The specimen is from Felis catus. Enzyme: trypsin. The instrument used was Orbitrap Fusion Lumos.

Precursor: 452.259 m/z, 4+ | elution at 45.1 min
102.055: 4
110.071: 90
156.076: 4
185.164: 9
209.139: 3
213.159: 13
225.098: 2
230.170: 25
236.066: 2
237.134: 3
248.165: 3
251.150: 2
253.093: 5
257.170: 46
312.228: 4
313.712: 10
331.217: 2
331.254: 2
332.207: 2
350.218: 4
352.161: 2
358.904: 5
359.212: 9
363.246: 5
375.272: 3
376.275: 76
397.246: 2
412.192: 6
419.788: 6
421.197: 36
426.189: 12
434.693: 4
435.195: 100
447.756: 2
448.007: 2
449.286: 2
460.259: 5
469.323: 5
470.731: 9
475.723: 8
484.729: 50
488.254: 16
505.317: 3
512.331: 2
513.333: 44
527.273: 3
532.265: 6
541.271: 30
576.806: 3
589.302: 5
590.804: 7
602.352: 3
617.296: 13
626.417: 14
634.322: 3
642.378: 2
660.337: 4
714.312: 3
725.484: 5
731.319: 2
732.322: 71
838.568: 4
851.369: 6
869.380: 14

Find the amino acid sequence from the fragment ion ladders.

The precursor m/z of 452.259 at charge 4+ translates to a neutral mass of 1805.007 Da.

The y-ion series, read from the C-terminus, with a start of 19.018 (water plus a proton):
y1 376.275: +357.257 = K(+229.16)
y2 513.333: +137.058 = H
y3 626.417: +113.084 = L/I
y4 725.484: +99.067 = V
y5 838.568: +113.084 = L/I
Last y ion to MH+: 967.45 = a gap that this step does not resolve

Reading from the N-terminal end, the b series starts at a proton (1.007):
b1 359.212: +358.205 = E with the terminal +229.16
b2 488.254: +129.042 = E
b3 617.296: +129.042 = E
b4 732.322: +115.026 = D
b5 869.380: +137.058 = H

Across the two ladders, b 869.380 to the complement of y 838.568: 99.07 = V

Match = (tmt)-EEEDHVLVLHK(tmt), mass (calc.) = 1805.009 Da. The mass differences alone cannot distinguish L from I.

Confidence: near certain, 99%
Fragment assignments:
* 435.195 = b5++
* 110.071 = immonium H
* 376.275 = y1
* 732.322 = b4
* 484.729 = b6++
* 257.170 = y2++
* 513.333 = y2
* 541.271 = b7++
* 230.170 = intact tag
* 488.254 = b2
* 869.380 = b5
* 626.417 = y3
* 213.159 = int(VL)
* 617.296 = b3
* 426.189 = b5-H2O++
* 313.712 = y3++
* 185.164 = int(VL-CO)
* 359.212 = b1
* 475.723 = b6-H2O++
* 590.804 = b8++
* 851.369 = b5-H2O
* 532.265 = b7-H2O++
* 419.788 = y5++
* 589.302 = a3
* 363.246 = y4++
* 358.904 = y7+++
* 469.323 = y6++
* 725.484 = y4
* 253.093 = int(DH)
* 460.259 = a2
* 102.055 = immonium E
* 312.228 = int(VLV)
* 838.568 = y5
* 350.218 = int(HVL)
* 209.139 = int(HV-CO)
* 237.134 = int(HV)
* 714.312 = b4-H2O
* 352.161 = int(DHV)
* 449.286 = int(HVLV)
* 447.756 = prec-H2O++++
* 225.098 = int(DH-CO)
* 448.007 = prec-H2O++++ M+1
* 397.246 = y8+++
* 251.150 = int(LH)
* 331.217 = a1